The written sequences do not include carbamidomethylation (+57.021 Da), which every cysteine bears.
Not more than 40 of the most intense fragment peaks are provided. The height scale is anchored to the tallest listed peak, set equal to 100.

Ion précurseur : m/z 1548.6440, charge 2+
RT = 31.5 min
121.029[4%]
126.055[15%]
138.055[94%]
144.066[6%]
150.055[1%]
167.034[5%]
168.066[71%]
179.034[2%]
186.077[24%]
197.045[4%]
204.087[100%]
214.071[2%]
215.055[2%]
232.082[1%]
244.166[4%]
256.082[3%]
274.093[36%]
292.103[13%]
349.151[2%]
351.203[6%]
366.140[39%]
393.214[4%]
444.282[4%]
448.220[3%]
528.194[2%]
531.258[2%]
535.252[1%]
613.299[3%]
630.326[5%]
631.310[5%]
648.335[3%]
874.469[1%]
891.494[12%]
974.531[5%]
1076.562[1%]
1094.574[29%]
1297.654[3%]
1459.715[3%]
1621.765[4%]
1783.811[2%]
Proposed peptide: YAN(HexNAc4Hex5NeuAc2)VSLPK
Estimated probability: 90%
Explained intensity: 88%
Organism: Equus caballus
Neutral mass: 3095.273 Da
Residues the ladder does not order: Y1-N3, P7-K8
Peak assignments: 138.06 (oxonium HexNAc fragment), 144.07 (oxonium HexNAc fragment), 168.07 (oxonium HexNAc-2H2O), 186.08 (oxonium HexNAc-H2O), 204.09 (oxonium HexNAc), 244.17 (y2), 274.09 (oxonium NeuAc-H2O), 292.10 (oxonium NeuAc), 349.15 (b3), 366.14 (oxonium HexHexNAc), 444.28 (y4), 448.22 (b4), 528.19 (oxonium Hex2HexNAc), 535.25 (b5), 630.33 (b6-H2O), 631.31 (b6-NH3), 648.34 (b6), 891.49 (Y0), 1094.57 (Y1), 1297.65 (Y2), 1459.72 (Y3), 1621.77 (Y4), 1783.81 (Y5)

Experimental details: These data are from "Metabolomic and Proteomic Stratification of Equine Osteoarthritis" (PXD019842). The biological source of the sample is Equus caballus. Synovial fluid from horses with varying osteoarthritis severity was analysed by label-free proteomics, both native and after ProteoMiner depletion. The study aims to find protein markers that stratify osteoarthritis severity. Experimental condition: material: synovial fluid; extract: native (no depletion). Proteolysis was carried out with trypsin. Spectrometer: Q Exactive.